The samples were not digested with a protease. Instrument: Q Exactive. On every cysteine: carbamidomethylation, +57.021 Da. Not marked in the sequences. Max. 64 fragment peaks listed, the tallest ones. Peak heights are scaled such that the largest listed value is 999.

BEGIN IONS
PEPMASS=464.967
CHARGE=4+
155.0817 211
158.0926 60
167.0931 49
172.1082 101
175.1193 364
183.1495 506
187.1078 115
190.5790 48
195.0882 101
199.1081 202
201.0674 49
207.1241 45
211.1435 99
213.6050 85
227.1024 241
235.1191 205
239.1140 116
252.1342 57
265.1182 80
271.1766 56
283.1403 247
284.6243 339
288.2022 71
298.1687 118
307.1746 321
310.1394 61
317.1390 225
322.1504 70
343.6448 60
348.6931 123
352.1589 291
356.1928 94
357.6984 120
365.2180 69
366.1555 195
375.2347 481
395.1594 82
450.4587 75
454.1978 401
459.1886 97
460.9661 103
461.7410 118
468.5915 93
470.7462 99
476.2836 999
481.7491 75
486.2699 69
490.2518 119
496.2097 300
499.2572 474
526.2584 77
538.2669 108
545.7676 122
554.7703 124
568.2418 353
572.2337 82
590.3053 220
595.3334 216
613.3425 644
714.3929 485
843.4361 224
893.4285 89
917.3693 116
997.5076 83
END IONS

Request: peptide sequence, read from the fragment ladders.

The precursor at m/z 464.967, charge 4+, has a neutral mass of 1855.839 Da.

We read the y series from the C-terminus, starting from water plus a proton (19.018):
y1 175.1193: +156.1015 = R
y2 288.2022: +113.0829 = L/I
y3 375.2347: +87.0325 = S
y4 476.2836: +101.0489 = T
y5 613.3425: +137.0589 = H
y6 714.3929: +101.0504 = T
y7 843.4361: +129.0432 = E
y9 997.5076: +154.0715 = perhaps G + P (order unknown)
End of the y ladder to MH+: 859.34 = a gap, not read here

b ladder, starting at 1.007 for a proton, read from the N-terminus:
b2 317.1390: +316.1317 = perhaps C(+57.02) + R (order unknown)
b3 454.1978: +137.0588 = H
b4 568.2418: +114.0440 = N
b? 917.3693: +349.1275 = perhaps W + Y (order unknown)

Across the two ladders, b 568.2418 to the complement of y 997.5076: 292.10 = perhaps E + Y (order unknown)
Across the two ladders, b 917.3693 to the complement of y 997.5076: 57.02 = G
Across the two ladders, b 917.3693 to the complement of y 843.4361: 97.05 = P

Combined: [gap 316.1317]HN[gap 292.10]GPETHTSLR. These steps give only the mass of each gap. L is written for L/I.

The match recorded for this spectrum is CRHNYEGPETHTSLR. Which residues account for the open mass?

The gap of 316.1317 is C[Carbamidomethyl]R, calculated 316.132.
The gap of 292.10 is YE, calculated 292.106.
The peptide's calculated mass is 1855.838 Da.

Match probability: 99%
Matched peaks: 476.2836 y4 | 613.3425 y5 | 714.3929 y6 | 375.2347 y3 | 499.2572 y9++ | 454.1978 b3 | 175.1193 y1 | 568.2418 b4 | 284.6243 b4++ | 307.1746 y5++ | 227.1024 int(PE) | 317.1390 b2 | 843.4361 y7 | 595.3334 y5-H2O | 155.0817 int(GP) | 199.1081 int(PE-CO) | 366.1555 b5++ | 554.7703 y10-H2O++ | 348.6931 y6-H2O++ | 357.6984 y6++ | 490.2518 y9-H2O++ | 298.1687 y5-H2O++ | 461.7410 y8-H2O++ | 917.3693 b7 | 239.1140 int(TH) | 470.7462 y8++ | 459.1886 b7++ | 997.5076 y9 | 572.2337 b9++ | 288.2022 y2 | 158.0926 y1-NH3 | 271.1766 y2-NH3